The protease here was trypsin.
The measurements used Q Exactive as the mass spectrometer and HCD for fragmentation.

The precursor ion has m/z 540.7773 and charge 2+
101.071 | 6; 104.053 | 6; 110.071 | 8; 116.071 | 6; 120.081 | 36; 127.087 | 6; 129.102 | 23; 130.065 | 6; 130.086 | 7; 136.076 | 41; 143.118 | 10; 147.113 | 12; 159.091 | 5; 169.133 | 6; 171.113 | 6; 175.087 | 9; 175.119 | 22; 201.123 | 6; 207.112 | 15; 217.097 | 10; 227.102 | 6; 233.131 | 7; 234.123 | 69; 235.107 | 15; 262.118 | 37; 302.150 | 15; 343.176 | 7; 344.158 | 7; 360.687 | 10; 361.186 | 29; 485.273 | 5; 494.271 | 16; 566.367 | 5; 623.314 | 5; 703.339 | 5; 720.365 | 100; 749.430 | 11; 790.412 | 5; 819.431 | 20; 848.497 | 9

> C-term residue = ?
Arginine (R).

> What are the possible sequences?
NFVPETAFR
Conf.: confident, 99%
Competing matches: none found

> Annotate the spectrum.
Imm-F (120.081) | y1 (175.119) | internal PE (227.102) | a2 (234.123) | b2 (262.118) | b3-H2O (343.176) | b3-NH3 (344.158) | y6++ (360.687) | b3 (361.186) | y4 (494.271) | y5 (623.314) | y6-NH3 (703.339) | y6 (720.365) | y7 (819.431)

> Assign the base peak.
The peak at m/z 720.365 comes from y6, that is, the last 6 residues (PETAFR), charge 1+.

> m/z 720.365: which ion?
The signal at m/z 720.365 corresponds to y6, namely the last 6 residues (PETAFR), charge 1+.